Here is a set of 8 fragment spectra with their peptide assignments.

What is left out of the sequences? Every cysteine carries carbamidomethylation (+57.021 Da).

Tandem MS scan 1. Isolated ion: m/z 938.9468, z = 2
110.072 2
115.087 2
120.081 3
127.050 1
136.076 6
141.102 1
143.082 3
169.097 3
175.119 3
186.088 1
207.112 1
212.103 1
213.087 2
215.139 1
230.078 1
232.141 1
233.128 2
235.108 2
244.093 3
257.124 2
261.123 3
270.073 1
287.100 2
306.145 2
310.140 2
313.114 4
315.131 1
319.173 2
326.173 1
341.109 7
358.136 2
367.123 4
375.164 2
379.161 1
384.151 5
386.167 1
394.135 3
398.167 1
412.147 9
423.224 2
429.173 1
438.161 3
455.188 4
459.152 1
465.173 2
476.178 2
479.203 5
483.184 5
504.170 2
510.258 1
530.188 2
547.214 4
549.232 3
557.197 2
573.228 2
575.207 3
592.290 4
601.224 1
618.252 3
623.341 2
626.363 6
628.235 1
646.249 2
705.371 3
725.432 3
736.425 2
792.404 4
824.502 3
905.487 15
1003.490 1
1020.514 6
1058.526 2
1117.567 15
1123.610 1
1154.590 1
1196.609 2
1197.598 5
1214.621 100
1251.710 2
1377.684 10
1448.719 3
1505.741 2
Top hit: AANN(+0.98)GAYPPDLSLICSGR [fairly confident]; AAN(+0.98)NGAYPPDLSLICSGR [doubtful]
Positional isomers that this scan does not fully resolve.
PTMs: deamidation on N4; Molecular formula: C79H125N23O28S; Calculated mass: 1875.8785 Da; Share of listed intensity explained: 70%; Species: Spodoptera frugiperda; Observed mass: 1875.879 Da
Peak annotations for the first candidate: 115.087 -> a2, 136.076 -> Imm-Y, 143.082 -> b2, 175.119 -> y1, 186.088 -> internal AN, 207.112 -> internal AY-CO, 213.087 -> internal PD, 230.078 -> internal NN(+0.98), 232.141 -> y2, 233.128 -> internal YP-CO, 235.108 -> internal AY, 244.093 -> internal N(+0.98)GA, 257.124 -> b3, 261.123 -> internal YP, 287.100 -> internal NN(+0.98)G, 310.140 -> internal PPD, 319.173 -> y3, 326.173 -> internal PDL, 358.136 -> internal ANN(+0.98)G, 412.147 -> b5-NH3, 423.224 -> internal PPDL, 429.173 -> b5, 479.203 -> y4, 483.184 -> b6-NH3, 510.258 -> internal PPDLS, 592.290 -> y5, 623.341 -> internal PPDLSL, 646.249 -> b7-NH3, 705.371 -> y6, 792.404 -> y7, 905.487 -> y8, 1003.490 -> y9-NH3, 1020.514 -> y9, 1117.567 -> y10, 1196.609 -> y11-H2O, 1197.598 -> y11-NH3, 1214.621 -> y11, 1377.684 -> y12, 1448.719 -> y13, 1505.741 -> y14

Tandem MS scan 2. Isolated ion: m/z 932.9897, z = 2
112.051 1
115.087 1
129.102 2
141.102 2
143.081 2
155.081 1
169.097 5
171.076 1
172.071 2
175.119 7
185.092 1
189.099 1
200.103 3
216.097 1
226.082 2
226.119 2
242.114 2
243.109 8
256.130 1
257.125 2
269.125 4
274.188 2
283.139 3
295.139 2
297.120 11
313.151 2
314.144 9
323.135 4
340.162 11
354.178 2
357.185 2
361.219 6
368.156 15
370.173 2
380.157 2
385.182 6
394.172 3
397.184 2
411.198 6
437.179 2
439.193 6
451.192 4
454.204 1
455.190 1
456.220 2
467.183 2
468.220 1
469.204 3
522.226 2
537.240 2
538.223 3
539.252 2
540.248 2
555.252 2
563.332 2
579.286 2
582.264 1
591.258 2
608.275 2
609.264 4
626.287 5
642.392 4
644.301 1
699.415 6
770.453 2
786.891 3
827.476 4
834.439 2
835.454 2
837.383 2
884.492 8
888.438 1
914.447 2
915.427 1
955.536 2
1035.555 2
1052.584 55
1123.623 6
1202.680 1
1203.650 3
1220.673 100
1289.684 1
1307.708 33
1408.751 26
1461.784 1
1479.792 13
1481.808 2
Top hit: AANGAATSPAPAGGAGPALSVR selected as M+1 [confident]
PTMs: none; Molecular formula: C78H130N26O27; Calculated mass: 1862.9599 Da; Share of listed intensity explained: 80%; Species: Spodoptera frugiperda; Observed mass: 1863.965 Da (M+1 peak)
Peak annotations: 115.087 -> a2, 141.102 -> internal PA-CO, 143.081 -> b2, 155.081 -> internal GP, 169.097 -> internal PA, 172.071 -> internal NG, 175.119 -> y1, 185.092 -> internal SP, 200.103 -> internal GAA, 226.119 -> internal PAG, 243.109 -> internal ANG, 256.130 -> internal SPA, 257.125 -> b3, 274.188 -> y2, 283.139 -> internal PAGG, 297.120 -> b4-NH3, 314.144 -> b4, 354.178 -> internal PAGGA, 361.219 -> y3, 368.156 -> b5-NH3, 385.182 -> b5, 411.198 -> internal PAGGAG, 439.193 -> b6-NH3, 456.220 -> b6, 539.252 -> b7-H2O, 540.248 -> b7-NH3, 626.287 -> b8-H2O, 642.392 -> y6, 644.301 -> b8, 699.415 -> y7, 770.453 -> y8, 827.476 -> y9, 884.492 -> y10, 955.536 -> y11, 1035.555 -> y12-NH3, 1052.584 -> y12, 1123.623 -> y13, 1203.650 -> y14-NH3, 1220.673 -> y14, 1289.684 -> y15-H2O, 1307.708 -> y15, 1408.751 -> y16, 1461.784 -> y17-H2O, 1479.792 -> y17

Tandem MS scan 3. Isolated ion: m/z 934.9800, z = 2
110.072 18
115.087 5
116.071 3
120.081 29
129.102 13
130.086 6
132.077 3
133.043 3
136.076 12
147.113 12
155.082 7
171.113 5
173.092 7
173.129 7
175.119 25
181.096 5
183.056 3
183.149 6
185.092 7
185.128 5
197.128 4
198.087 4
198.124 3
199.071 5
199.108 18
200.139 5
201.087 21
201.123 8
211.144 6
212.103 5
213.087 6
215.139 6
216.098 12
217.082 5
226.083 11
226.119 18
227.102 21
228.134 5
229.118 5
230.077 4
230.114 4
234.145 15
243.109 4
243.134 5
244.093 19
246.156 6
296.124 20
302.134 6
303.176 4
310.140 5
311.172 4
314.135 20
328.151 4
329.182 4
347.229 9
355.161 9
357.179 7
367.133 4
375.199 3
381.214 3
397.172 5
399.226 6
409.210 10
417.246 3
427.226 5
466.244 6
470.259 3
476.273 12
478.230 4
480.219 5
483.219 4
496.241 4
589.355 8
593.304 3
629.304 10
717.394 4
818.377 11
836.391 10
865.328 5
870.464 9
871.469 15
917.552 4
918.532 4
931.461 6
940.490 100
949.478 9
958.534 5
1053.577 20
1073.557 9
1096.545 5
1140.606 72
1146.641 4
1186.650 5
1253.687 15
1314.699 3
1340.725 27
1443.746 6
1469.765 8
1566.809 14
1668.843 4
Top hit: AETPESISLPTIYYGAR selected as M+1 [confident]
PTMs: none; Molecular formula: C84H130N20O28; Calculated mass: 1866.9363 Da; Share of listed intensity explained: 42%; Species: Spodoptera frugiperda; Observed mass: 1867.945 Da (M+1 peak)
Peak annotations: 136.076 -> Imm-Y, 173.092 -> a2, 175.119 -> y1, 201.087 -> b2, 246.156 -> y2, 296.124 -> internal PES-H2O, 302.134 -> b3, 303.176 -> y3, 310.140 -> internal ETP-H2O, 314.135 -> internal PES, 328.151 -> internal ETP, 399.226 -> internal SLPT, 466.244 -> y4, 629.304 -> y5, 940.490 -> y8, 1053.577 -> y9, 1140.606 -> y10, 1253.687 -> y11, 1340.725 -> y12, 1469.765 -> y13, 1566.809 -> y14

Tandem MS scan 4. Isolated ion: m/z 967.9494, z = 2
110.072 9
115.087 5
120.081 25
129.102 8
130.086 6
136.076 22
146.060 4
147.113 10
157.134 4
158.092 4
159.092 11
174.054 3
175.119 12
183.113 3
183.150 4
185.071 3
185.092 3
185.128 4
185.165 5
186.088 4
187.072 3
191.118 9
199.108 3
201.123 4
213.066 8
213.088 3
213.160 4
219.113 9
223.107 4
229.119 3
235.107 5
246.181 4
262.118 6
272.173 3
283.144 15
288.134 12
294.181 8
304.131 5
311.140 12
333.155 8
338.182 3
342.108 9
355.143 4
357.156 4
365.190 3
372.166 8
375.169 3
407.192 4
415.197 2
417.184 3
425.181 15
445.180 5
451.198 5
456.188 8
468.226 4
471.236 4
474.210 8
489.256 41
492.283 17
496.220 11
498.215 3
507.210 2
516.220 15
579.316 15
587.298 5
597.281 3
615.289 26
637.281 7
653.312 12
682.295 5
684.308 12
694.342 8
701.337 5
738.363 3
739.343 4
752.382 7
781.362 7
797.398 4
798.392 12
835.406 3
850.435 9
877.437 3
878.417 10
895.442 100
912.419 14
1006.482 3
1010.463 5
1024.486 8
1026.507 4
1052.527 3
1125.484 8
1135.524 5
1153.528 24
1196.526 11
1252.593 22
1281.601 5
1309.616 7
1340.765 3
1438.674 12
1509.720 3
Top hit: YFNAWVEEPPPDWQR selected as M+1 [confident]
PTMs: none; Molecular formula: C92H120N22O25; Calculated mass: 1932.8795 Da; Share of listed intensity explained: 53%; Observed mass: 1933.884 Da (M+1 peak)
Peak annotations: 120.081 -> Imm-F, 136.076 -> Imm-Y, 158.092 -> y1-NH3, 159.092 -> Imm-W, 175.119 -> y1, 185.092 -> internal PD-CO, 186.088 -> internal NA, 201.123 -> internal VE-CO, 213.088 -> internal PD, 229.119 -> internal VE, 262.118 -> internal FN, 283.144 -> a2, 311.140 -> b2, 333.155 -> internal FNA, 372.166 -> internal NAW, 407.192 -> internal PPPD, 415.197 -> internal WVE, 425.181 -> b3, 468.226 -> a4, 471.236 -> internal NAWV, 489.256 -> y3, 496.220 -> b4, 682.295 -> b5, 684.308 -> y5-NH3, 701.337 -> y5, 781.362 -> b6, 798.392 -> y6, 877.437 -> y7-H2O, 878.417 -> y7-NH3, 895.442 -> y7, 1006.482 -> y8-H2O, 1024.486 -> y8, 1135.524 -> y9-H2O, 1153.528 -> y9, 1252.593 -> y10, 1438.674 -> y11, 1509.720 -> y12

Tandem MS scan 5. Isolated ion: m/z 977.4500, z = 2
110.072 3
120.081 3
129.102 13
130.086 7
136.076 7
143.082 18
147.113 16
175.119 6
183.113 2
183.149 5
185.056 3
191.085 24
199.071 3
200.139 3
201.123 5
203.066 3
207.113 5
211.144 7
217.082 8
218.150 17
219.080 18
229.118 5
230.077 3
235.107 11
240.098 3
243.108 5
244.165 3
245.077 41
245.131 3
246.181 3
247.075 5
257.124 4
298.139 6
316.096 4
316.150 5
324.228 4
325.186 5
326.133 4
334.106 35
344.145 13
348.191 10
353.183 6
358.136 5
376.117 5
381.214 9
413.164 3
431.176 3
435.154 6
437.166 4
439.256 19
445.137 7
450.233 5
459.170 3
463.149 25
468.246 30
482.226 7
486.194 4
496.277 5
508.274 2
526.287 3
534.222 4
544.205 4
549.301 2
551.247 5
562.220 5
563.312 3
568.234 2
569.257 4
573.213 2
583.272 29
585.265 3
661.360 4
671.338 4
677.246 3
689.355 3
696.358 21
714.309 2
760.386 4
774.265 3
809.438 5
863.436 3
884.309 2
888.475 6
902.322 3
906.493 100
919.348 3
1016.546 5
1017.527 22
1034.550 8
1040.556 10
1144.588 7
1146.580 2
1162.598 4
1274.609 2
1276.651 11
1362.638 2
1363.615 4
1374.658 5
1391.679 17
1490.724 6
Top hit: SMDEVDNQQPLLDSYAK selected as M+1 [confident]
PTMs: none; Molecular formula: C82H129N21O32S; Calculated mass: 1951.8833 Da; Share of listed intensity explained: 81%; Species: Spodoptera frugiperda; Observed mass: 1952.885 Da (M+1 peak)
Peak annotations: 129.102 -> y1-H2O, 130.086 -> y1-NH3, 136.076 -> Imm-Y, 147.113 -> y1, 183.149 -> internal PL-CO, 185.056 -> internal DS-H2O, 191.085 -> a2, 200.139 -> y2-H2O, 201.123 -> y2-NH3, 203.066 -> internal DS, 207.113 -> internal YA-CO, 211.144 -> internal PL, 217.082 -> internal DE-CO, 218.150 -> y2, 219.080 -> b2, 229.118 -> internal EV, 230.077 -> internal DN, 235.107 -> internal YA, 243.108 -> internal NQ, 245.077 -> internal DE, 247.075 -> internal MD, 257.124 -> internal QQ, 298.139 -> internal LDS-H2O, 316.096 -> b3-H2O, 316.150 -> internal LDS, 324.228 -> internal PLL, 326.133 -> internal DEV-H2O, 334.106 -> b3, 344.145 -> internal DEV, 358.136 -> internal DNQ, 376.117 -> internal MDE, 381.214 -> y3, 435.154 -> a4, 437.166 -> internal DSYA, 439.256 -> internal PLLD, 445.137 -> b4-H2O, 450.233 -> y4-H2O, 459.170 -> internal DEVD, 463.149 -> b4, 468.246 -> y4, 486.194 -> internal DNQQ, 526.287 -> internal PLLDS, 534.222 -> a5, 544.205 -> b5-H2O, 562.220 -> b5, 583.272 -> y5, 677.246 -> b6, 689.355 -> internal PLLDSY, 696.358 -> y6, 774.265 -> b7-NH3, 809.438 -> y7, 888.475 -> y8-H2O, 902.322 -> b8-NH3, 906.493 -> y8, 919.348 -> b8, 1016.546 -> y9-H2O, 1017.527 -> y9-NH3, 1034.550 -> y9, 1144.588 -> y10-H2O, 1276.651 -> y11, 1374.658 -> y12-NH3, 1391.679 -> y12

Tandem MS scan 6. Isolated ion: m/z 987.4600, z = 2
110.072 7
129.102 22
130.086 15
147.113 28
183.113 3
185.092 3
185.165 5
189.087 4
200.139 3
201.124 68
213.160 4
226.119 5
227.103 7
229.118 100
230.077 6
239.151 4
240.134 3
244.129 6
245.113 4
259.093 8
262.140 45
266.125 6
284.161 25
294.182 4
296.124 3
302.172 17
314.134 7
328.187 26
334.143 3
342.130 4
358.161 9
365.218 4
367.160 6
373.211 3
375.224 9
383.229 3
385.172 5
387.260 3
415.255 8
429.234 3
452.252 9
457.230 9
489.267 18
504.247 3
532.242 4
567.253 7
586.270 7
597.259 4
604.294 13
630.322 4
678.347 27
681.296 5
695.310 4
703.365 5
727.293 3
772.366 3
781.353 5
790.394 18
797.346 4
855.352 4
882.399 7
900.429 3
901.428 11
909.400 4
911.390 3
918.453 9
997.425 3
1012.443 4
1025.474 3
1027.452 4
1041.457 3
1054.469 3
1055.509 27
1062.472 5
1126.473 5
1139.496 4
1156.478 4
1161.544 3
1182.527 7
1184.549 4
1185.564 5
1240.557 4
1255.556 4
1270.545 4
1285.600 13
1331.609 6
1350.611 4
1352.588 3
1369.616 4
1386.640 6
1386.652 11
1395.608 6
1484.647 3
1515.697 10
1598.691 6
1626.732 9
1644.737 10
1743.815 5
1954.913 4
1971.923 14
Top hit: DLVEETTEHQSVDNIDK selected as M+2 [confident]
PTMs: none; Molecular formula: C81H130N22O35; Calculated mass: 1970.9069 Da; Share of listed intensity explained: 64%; Observed mass: 1972.905 Da (M+2 peak)
Peak annotations: 110.072 -> Imm-H, 129.102 -> y1-H2O, 130.086 -> y1-NH3, 147.113 -> y1, 185.165 -> internal LV-CO, 201.124 -> a2, 213.160 -> internal LV, 229.118 -> b2, 230.077 -> internal DN, 244.129 -> y2-H2O, 245.113 -> y2-NH3, 259.093 -> internal EE, 262.140 -> y2, 266.125 -> internal HQ, 328.187 -> b3, 358.161 -> internal VEE, 375.224 -> y3, 429.234 -> a4, 457.230 -> b4, 489.267 -> y4, 586.270 -> b5, 604.294 -> y5, 703.365 -> y6, 790.394 -> y7, 901.428 -> y8-NH3, 918.453 -> y8, 1054.469 -> b9, 1055.509 -> y9, 1182.527 -> b10, 1184.549 -> y10, 1285.600 -> y11, 1350.611 -> b12-H2O, 1369.616 -> y12-NH3, 1386.652 -> y12, 1515.697 -> y13, 1626.732 -> y14-H2O, 1644.737 -> y14, 1743.815 -> y15, 1971.923 -> precursor

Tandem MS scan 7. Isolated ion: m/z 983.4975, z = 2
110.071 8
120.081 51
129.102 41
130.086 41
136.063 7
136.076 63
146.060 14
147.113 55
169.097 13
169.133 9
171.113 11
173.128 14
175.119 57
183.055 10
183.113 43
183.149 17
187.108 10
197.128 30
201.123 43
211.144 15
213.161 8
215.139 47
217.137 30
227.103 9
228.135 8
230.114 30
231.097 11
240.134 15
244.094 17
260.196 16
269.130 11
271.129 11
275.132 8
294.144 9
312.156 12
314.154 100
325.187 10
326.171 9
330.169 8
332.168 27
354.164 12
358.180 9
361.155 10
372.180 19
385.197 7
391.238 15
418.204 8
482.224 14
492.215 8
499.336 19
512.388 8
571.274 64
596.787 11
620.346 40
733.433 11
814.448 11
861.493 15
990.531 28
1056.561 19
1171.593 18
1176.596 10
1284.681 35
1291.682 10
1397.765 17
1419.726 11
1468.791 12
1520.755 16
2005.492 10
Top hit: VTMITENWEQLTQMLK selected as M+1 [confident]
PTMs: none; Molecular formula: C86H141N21O27S2; Calculated mass: 1963.9747 Da; Share of listed intensity explained: 37%; Observed mass: 1964.980 Da (M+1 peak)
Peak annotations: 129.102 -> y1-H2O, 130.086 -> y1-NH3, 147.113 -> y1, 173.128 -> a2, 183.113 -> b2-H2O, 201.123 -> b2, 260.196 -> y2, 314.154 -> b3-H2O, 332.168 -> b3, 361.155 -> internal TQM, 391.238 -> y3, 620.346 -> y5, 733.433 -> y6, 861.493 -> y7, 990.531 -> y8, 1176.596 -> y9, 1520.755 -> y12

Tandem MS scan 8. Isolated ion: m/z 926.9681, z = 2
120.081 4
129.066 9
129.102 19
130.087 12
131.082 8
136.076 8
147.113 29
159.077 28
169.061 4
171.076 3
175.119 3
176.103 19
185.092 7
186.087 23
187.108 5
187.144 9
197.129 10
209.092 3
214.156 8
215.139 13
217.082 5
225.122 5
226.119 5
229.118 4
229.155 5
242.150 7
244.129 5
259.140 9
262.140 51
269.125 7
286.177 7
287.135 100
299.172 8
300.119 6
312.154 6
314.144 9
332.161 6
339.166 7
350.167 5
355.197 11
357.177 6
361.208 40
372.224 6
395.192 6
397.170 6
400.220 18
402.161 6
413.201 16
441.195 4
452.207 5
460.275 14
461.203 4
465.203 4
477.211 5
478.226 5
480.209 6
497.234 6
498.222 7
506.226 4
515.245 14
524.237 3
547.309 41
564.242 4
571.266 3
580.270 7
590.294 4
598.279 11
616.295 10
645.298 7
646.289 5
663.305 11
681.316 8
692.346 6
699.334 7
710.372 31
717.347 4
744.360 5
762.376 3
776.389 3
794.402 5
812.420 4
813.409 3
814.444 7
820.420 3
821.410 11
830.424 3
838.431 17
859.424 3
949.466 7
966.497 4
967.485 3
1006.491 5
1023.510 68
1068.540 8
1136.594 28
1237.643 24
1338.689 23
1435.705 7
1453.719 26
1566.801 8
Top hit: TGQLDTTLGQQYSVVDK [confident]
PTMs: none; Molecular formula: C79H129N21O30; Calculated mass: 1851.9214 Da; Share of listed intensity explained: 76%; Species: Spodoptera frugiperda; Observed mass: 1851.922 Da
Peak annotations: 129.102 -> y1-H2O, 130.087 -> y1-NH3, 131.082 -> a2, 136.076 -> Imm-Y, 147.113 -> y1, 159.077 -> b2, 186.087 -> internal GQ, 187.108 -> internal SV, 187.144 -> internal TL-CO, 197.129 -> internal TL-H2O, 214.156 -> internal QL-CO, 215.139 -> internal TL, 217.082 -> internal DT, 229.118 -> internal LD, 242.150 -> internal QL, 244.129 -> y2-H2O, 259.140 -> a3, 262.140 -> y2, 269.125 -> b3-H2O, 286.177 -> internal SVV, 287.135 -> b3, 299.172 -> internal GQL, 314.144 -> internal GQQ, 357.177 -> internal QLD, 361.208 -> y3, 372.224 -> a4, 400.220 -> b4, 460.275 -> y4, 477.211 -> internal GQQY, 497.234 -> b5-H2O, 498.222 -> b5-NH3, 515.245 -> b5, 547.309 -> y5, 598.279 -> b6-H2O, 616.295 -> b6, 699.334 -> b7-H2O, 710.372 -> y6, 717.347 -> b7, 812.420 -> b8-H2O, 820.420 -> y7-H2O, 821.410 -> y7-NH3, 830.424 -> b8, 838.431 -> y7, 949.466 -> y8-NH3, 966.497 -> y8, 1006.491 -> y9-NH3, 1023.510 -> y9, 1136.594 -> y10, 1237.643 -> y11, 1338.689 -> y12, 1435.705 -> y13-H2O, 1453.719 -> y13, 1566.801 -> y14

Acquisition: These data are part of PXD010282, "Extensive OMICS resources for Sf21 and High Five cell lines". The study covers Spodoptera frugiperda and Trichoplusia ni. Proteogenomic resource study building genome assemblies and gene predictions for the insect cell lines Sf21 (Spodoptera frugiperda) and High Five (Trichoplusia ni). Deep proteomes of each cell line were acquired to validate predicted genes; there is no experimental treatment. Proteolytic enzyme: trypsin. Processing: isotope clusters collapsed and converted to charge 1; other peaks left as measured.